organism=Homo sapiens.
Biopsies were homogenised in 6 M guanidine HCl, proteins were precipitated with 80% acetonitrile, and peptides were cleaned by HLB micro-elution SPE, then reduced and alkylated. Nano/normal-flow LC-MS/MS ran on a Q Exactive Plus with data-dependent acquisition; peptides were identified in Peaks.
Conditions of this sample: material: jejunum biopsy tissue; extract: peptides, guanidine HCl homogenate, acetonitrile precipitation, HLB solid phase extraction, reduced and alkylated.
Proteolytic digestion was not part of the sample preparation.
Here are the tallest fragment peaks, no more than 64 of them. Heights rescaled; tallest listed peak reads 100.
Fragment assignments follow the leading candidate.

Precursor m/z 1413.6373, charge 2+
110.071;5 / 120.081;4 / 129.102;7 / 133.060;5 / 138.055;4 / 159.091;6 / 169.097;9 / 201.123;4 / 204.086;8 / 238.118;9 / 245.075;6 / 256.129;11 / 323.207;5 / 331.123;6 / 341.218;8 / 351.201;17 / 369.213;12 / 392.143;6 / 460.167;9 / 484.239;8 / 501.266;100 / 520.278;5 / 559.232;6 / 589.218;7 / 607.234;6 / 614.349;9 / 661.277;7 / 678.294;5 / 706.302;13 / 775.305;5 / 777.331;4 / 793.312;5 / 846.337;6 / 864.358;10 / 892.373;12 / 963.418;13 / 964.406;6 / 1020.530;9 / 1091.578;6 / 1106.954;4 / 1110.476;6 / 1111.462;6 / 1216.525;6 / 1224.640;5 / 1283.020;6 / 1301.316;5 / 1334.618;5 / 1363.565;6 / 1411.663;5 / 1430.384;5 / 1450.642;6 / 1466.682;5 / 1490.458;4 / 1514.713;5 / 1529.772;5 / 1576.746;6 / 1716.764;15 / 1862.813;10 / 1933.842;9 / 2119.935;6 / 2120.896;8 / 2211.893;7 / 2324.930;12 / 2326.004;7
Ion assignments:
120.08	imm F
133.06	y(1)+
159.09	imm W
169.10	b(2)-H2O+
201.12	internal SI
238.12	internal PAS-H2O
245.08	internal DE
256.13	internal PAS
331.12	internal SQD
369.21	internal LPAS
392.14	internal DEF
460.17	internal SQDE
484.24	y(5)-NH3+
501.27	y(5)+
520.28	internal KYDL
559.23	b(5)+
614.35	y(6)+
706.30	b(6)+
892.37	b(7)+
963.42	b(8)+
1020.53	y(9)+
1091.58	y(10)+
1106.95	b(18)++
1110.48	b(9)+
1334.62	y(12)-NH3+
1466.68	y(13)+
1716.76	y(15)+
2326.00	b(19)+
Best match: VSQDEFWAFSYDEMAKYDLPASIN 0.90
PTMs: none
Molecular formula: C129H180N28O42S
Theoretical neutral mass: 2825.2531 Da
Intensity explained: 57%
Backbone bonds with an ion: 11 of 23
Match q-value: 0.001